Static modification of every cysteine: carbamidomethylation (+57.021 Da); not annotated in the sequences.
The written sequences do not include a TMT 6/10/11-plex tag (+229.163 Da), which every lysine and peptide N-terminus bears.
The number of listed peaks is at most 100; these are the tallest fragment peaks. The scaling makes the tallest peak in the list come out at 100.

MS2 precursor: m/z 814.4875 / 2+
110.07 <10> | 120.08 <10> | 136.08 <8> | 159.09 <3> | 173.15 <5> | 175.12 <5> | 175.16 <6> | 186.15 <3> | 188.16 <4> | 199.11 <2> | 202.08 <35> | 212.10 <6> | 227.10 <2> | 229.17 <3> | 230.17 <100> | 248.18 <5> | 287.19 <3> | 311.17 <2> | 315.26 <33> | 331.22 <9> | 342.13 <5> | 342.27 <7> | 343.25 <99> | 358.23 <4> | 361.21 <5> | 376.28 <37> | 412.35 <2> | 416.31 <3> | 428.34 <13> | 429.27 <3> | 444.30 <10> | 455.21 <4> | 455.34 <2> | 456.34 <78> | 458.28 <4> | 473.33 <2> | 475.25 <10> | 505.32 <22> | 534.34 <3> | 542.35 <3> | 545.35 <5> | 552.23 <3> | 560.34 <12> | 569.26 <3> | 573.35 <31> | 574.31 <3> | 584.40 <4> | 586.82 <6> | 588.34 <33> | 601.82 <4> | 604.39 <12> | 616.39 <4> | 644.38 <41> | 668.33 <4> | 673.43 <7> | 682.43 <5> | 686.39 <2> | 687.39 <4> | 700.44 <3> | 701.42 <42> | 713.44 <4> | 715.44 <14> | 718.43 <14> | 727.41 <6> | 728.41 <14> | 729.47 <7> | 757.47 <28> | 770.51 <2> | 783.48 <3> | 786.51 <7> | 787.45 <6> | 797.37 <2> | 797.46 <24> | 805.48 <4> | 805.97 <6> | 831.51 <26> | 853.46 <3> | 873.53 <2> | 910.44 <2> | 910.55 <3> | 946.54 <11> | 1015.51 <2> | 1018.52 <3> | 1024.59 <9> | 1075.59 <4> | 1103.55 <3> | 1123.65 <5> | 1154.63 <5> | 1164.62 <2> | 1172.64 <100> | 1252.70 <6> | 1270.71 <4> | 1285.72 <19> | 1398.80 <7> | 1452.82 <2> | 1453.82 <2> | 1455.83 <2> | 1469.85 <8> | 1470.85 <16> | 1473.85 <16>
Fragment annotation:
y1: 376.28
y2: 505.32
y3: 604.39
y4: 718.43
y5: 831.51
y6: 946.54
y7: 1075.59
y8: 1172.64
y8²⁺: 586.82
y9: 1285.72
b1: 343.25
b2: 456.34
b4: 682.43
b5: 797.46
b6: 910.55
b7: 1024.59
b8: 1123.65
b9: 1252.70
y8-H2O: 1154.63
a1: 315.26
a2: 428.34
p-H2O²⁺: 805.48
p-NH3²⁺: 805.97
internal PE-CO: 199.11
internal PE: 227.10
internal PED: 342.13
internal IPED: 455.21
internal PEDLN: 569.26
internal PEDLNV: 668.33
intact tag: 230.17
Putative IDs:
1. IIPEDLNVEK (very strong)
PTMs: only the fixed ones | Cleavages seen: 9 of 9 | Protein match: LysR family transcriptional regulator (EU348_13060, A0A411DNW0)

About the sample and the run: Sample source (organism): Chryseobacterium sp. P567. Conditions of this sample: strain: WX1; material: cells; time: 24 h; medium: doxycycline degradation medium. Enzyme used for proteolysis: trypsin. Measured on Orbitrap Exploris 480 (HCD).